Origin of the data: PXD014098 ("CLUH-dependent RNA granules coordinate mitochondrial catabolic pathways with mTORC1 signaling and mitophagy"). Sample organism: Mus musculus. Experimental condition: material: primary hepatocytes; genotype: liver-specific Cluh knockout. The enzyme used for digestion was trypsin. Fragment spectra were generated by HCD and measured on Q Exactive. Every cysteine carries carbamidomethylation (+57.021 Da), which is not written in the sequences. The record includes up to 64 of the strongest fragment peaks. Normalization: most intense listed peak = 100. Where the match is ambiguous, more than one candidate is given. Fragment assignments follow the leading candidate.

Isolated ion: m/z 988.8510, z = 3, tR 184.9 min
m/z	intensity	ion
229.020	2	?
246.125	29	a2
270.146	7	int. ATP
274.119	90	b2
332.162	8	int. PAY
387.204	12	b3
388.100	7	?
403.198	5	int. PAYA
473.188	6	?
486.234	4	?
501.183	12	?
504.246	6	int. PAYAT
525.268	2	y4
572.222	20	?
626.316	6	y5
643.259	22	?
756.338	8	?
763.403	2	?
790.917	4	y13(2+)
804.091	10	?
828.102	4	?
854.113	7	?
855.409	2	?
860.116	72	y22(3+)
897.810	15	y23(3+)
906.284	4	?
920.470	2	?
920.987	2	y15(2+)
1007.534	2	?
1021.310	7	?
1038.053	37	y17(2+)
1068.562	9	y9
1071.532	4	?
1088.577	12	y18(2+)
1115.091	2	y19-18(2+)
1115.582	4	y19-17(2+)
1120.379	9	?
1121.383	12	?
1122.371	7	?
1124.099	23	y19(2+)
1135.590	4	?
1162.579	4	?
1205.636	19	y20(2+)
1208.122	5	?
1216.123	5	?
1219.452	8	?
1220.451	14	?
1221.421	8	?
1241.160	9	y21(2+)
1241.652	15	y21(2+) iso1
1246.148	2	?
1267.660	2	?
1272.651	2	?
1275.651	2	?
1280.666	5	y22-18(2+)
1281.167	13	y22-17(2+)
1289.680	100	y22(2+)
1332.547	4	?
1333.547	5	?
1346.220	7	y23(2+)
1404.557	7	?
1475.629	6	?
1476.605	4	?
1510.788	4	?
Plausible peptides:
- SWLPAYATPHFIRIQDSLEITNTYK: secure, 99%
Mods: none
Theoretical neutral mass: 2963.5181 Da
Mass error: +4.4 ppm
Intensity explained: 68%
Source protein: Long-chain fatty acid transport protein 5 (Slc27a5, Q4LDG0)
Precursor neutral mass: 2963.531 Da
Residues the ladder does not order: S1-W2, P9-H10, F11-I12, R13-D16, S17-I20, N22-K25